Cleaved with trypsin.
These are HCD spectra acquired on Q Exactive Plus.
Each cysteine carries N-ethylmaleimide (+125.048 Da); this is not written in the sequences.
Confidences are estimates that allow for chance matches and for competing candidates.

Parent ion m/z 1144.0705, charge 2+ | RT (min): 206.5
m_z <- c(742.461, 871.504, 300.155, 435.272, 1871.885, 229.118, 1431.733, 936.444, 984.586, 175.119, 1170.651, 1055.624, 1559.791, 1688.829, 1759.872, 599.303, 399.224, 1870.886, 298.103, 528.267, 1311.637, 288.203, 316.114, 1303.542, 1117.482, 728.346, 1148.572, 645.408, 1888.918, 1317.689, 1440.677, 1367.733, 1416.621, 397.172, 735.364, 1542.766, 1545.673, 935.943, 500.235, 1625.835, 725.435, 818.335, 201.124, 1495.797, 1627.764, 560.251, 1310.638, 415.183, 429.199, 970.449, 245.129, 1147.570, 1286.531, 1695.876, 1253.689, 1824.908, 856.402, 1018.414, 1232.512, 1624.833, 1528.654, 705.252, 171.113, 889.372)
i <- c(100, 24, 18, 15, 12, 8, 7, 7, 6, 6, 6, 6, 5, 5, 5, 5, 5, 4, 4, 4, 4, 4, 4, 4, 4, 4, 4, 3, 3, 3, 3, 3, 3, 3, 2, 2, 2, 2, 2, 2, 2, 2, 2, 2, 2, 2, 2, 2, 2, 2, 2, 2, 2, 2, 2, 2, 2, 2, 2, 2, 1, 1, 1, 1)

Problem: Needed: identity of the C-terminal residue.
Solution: Arginine, symbol R.

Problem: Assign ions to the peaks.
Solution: y1 +R at 175.12, y2 +L at 288.20, y3 +F at 435.27, y5 +PI at 645.41, y6 +P at 742.46, y7 +E at 871.50, y8 +I at 984.59, y9 +A at 1055.62, y10 +D at 1170.65, y11 +M[Oxidation] at 1317.69, y12 +N at 1431.73, y13 +Q at 1559.79, y14 +E at 1688.83, y15 +A at 1759.87, y16 +E at 1888.92, b2 +DL at 229.12, b3 +A at 300.16, b4 +V at 399.22, b5 +E at 528.27, b6 +A at 599.30, b7 +E at 728.35, b8 +Q at 856.40, b9 +N at 970.45, b10 +M[Oxidation] at 1117.48, b11 +D at 1232.51, b12 +A at 1303.54, b13 +I at 1416.62, b14 +E at 1545.67, y6-NH3 at 725.44, y11-CH4SO at 1253.69, y12-CH4SO at 1367.73, y13-CH4SO at 1495.80, y13-NH3 at 1542.77, y14-CH4SO at 1624.83, y15-CH4SO at 1695.88, y16-CH4SO at 1824.91, y16-H2O at 1870.89, y16-NH3 at 1871.89, y16-NH3^2+ at 936.44, b12-NH3 at 1286.53, b14-NH3 at 1528.65, a2 at 201.12, int AV at 171.11, int VEAE at 429.20, y14-CH4SO isotope at 1625.84

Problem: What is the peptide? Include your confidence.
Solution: DLAVEAEQNM[Oxidation]DAIEPPIFLR - firm

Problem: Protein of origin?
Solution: Ubiquitin conjugation factor E4 A (Ube4A, Q9U4F8), residues 695 to 714.

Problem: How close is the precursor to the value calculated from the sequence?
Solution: The calculated m/z is 1144.0674, so the error is +2.7 ppm.